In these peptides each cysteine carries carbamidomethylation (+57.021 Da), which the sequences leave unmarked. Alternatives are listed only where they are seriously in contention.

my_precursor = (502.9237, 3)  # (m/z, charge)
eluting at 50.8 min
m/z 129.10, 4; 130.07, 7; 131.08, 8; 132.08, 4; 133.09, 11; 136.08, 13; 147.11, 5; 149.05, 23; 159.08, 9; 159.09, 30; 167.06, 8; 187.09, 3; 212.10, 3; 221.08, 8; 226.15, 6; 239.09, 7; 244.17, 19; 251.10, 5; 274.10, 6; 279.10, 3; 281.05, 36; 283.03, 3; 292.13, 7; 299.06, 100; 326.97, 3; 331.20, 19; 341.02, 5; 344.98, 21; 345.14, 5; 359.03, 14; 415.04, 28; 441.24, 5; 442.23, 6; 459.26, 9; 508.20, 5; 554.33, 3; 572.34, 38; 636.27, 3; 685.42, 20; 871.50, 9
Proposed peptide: ASADYQWLLQSPK, 99%
Formula: C69H103N17O21; Theoretical neutral mass: 1505.7514 Da; Precursor error: -1.4 ppm; Source protein: GPI ethanolamine phosphate transferase 3, catalytic subunit (PIGO, Q8TEQ8); Protein positions: 403-415; Organism: Homo sapiens
Peak labels: y1-H2O 129.10, a2 131.08, imm. Y 136.08, y1 147.11, b2 159.08, imm. W 159.09, b3-H2O 212.10, y2-H2O 226.15, y2 244.17, int. DY-CO 251.10, int. SAD 274.10, int. DY 279.10, int. YQ 292.13, y3 331.20, b4 345.14, y4-H2O 441.24, y4-NH3 442.23, y4 459.26, b5 508.20, y5-H2O 554.33, y5 572.34, b6 636.27, y6 685.42, y7 871.50

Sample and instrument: The sample was taken from Homo sapiens. The enzyme used for digestion was trypsin. Precursors were fragmented using HCD.